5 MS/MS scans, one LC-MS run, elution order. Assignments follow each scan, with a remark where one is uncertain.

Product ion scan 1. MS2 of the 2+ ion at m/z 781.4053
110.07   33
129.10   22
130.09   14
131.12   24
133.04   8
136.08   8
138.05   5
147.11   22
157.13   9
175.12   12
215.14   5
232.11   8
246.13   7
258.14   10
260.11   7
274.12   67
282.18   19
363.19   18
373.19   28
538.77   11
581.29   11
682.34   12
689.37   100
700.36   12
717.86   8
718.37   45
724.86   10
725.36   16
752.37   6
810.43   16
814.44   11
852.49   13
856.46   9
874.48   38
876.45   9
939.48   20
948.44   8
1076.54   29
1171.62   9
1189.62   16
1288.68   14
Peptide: LC[Carbamidomethyl]VLHEKTPVSEK with a sodium ion in place of a proton (+21.982 Da); the site is not settled, fairly high
Labelled peaks: 147.11 is y1 | 581.29 is y5 | 682.34 is y6 | 810.43 is y7 | 939.48 is y8 | 1076.54 is y9 | 538.77 is y9²⁺ | 1189.62 is y10 | 1288.68 is y11 | 724.86 is y12²⁺ | 274.12 is b2 | 373.19 is b3 | 752.37 is b6 | 129.10 is y1-H2O | 130.09 is y1-NH3 | 1171.62 is y10-H2O | 246.13 is a2 | 232.11 is int. C[Carbamidomethyl]V-CO | 258.14 is int. EK | 260.11 is int. C[Carbamidomethyl]V | 110.07 is imm(H) | 133.04 is imm(C(cam)) | 725.36 is y12²⁺ iso1

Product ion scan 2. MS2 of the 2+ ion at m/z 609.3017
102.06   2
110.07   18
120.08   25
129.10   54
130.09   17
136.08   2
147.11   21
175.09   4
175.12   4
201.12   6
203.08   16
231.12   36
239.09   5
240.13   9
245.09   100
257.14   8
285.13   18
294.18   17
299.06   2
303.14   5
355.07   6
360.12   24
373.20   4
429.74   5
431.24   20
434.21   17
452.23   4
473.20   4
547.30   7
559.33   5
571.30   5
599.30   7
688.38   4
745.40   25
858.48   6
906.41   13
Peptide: FN[Ammonia-loss]DLGEKHFK, medium
Labelled peaks: 147.11 is y1 | 294.18 is y2 | 431.24 is y3 | 559.33 is y4 | 688.38 is y5 | 745.40 is y6 | 373.20 is y6²⁺ | 858.48 is y7 | 429.74 is y7²⁺ | 245.09 is b2 | 360.12 is b3 | 473.20 is b4 | 129.10 is y1-H2O | 130.09 is y1-NH3 | 906.41 is b8-H2O | 257.14 is int. HF-CO | 285.13 is int. HF | 452.23 is int. GEKH | 102.06 is imm(E) | 110.07 is imm(H) | 120.08 is imm(F)

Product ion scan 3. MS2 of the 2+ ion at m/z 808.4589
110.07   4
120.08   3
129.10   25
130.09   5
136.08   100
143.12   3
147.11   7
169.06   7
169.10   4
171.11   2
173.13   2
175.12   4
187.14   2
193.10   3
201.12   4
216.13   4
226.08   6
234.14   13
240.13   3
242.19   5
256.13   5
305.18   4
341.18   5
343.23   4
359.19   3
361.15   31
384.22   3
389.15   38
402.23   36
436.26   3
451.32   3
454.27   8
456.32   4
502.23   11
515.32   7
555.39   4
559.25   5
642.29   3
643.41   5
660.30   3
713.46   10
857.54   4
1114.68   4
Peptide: AN[Ammonia-loss]GYLGTVTIKIPASK, medium
Labelled peaks: 147.11 is y1 | 234.14 is y2 | 305.18 is y3 | 402.23 is y4 | 515.32 is y5 | 643.41 is y6 | 857.54 is y8 | 1114.68 is y11 | 169.06 is b2 | 226.08 is b3 | 389.15 is b4 | 502.23 is b5 | 559.25 is b6 | 660.30 is b7 | 129.10 is y1-H2O | 130.09 is y1-NH3 | 216.13 is y2-H2O | 384.22 is y4-H2O | 642.29 is b7-H2O | 361.15 is a4 | 143.12 is int. LG-CO | 169.10 is int. PA | 171.11 is int. LG | 173.13 is int. TV-CO | 201.12 is int. TV | 242.19 is int. IK | 256.13 is int. PAS | 343.23 is int. TIK | 359.19 is int. GTVT | 456.32 is int. TIKI | 136.08 is imm(Y)

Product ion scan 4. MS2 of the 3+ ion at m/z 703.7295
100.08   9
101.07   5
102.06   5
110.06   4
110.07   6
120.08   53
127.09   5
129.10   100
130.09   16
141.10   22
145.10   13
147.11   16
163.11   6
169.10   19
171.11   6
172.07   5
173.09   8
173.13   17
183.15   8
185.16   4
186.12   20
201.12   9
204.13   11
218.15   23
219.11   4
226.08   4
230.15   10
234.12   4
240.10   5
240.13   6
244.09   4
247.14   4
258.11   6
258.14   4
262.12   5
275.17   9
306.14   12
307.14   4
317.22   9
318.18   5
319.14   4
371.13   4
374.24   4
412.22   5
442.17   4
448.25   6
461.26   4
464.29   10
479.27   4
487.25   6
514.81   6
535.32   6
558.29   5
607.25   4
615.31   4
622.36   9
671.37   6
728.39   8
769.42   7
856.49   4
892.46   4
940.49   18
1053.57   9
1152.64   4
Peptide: [Carbamidomethyl]-ATKEQLKTVLGNFSAFVAK, very low / ATK[Carbamidomethyl]EQLKTVLGNFSAFVAK, very low / ATKE[Carbamidomethyl]QLKTVLGNFSAFVAK, very low / ATKEQLK[Carbamidomethyl]TVLGNFSAFVAK, very low
Positional isomers that this scan does not fully resolve.
Labelled peaks for the leading candidate: 147.11 is y1 | 218.15 is y2 | 317.22 is y3 | 464.29 is y4 | 535.32 is y5 | 622.36 is y6 | 769.42 is y7 | 940.49 is y9 | 1053.57 is y10 | 1152.64 is y11 | 487.25 is b4 | 615.31 is b5 | 728.39 is b6 | 856.49 is b7 | 479.27 is b8²⁺ | 129.10 is y1-H2O | 130.09 is y1-NH3 | 201.12 is y2-NH3 | 101.07 is a1 | 306.14 is int. FSA | 318.18 is int. AFV | 319.14 is int. GNF | 102.06 is imm(E) | 120.08 is imm(F)

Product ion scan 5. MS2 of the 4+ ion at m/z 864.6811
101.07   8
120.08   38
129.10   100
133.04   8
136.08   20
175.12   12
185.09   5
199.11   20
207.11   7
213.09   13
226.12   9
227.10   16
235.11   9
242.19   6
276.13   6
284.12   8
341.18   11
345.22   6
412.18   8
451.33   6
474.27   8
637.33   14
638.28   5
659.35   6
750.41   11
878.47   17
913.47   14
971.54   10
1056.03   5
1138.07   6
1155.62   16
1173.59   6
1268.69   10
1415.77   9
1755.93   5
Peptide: LKPEPDAQC[Carbamidomethyl]AAFQEDPDKFLGK[Carbamidomethyl]YLYEVAR, low
Labelled peaks: 175.12 is y1 | 345.22 is y3 | 474.27 is y4 | 637.33 is y5 | 750.41 is y6 | 913.47 is y7 | 1155.62 is y9 | 1268.69 is y10 | 1415.77 is y11 | 1755.93 is y14 | 878.47 is y14²⁺ | 1138.07 is y18²⁺ | 1173.59 is y19²⁺ | 242.19 is b2 | 1056.03 is y17-NH3²⁺ | 185.09 is int. PD-CO | 199.11 is int. PE-CO | 213.09 is int. PD | 227.10 is int. PE | 276.13 is int. FQ | 284.12 is int. PDA | 341.18 is int. PDK | 412.18 is int. PDAQ | 638.28 is int. PEPDAQ | 101.07 is imm(Q) | 120.08 is imm(F) | 133.04 is imm(C(cam)) | 136.08 is imm(Y)

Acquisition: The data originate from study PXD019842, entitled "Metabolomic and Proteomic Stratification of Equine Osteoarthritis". In terms of species, the sample is from Equus caballus. Experimental condition: material: synovial fluid; extract: native (no depletion). Protein cleavage by trypsin. Measurements were performed with Q Exactive as the instrument.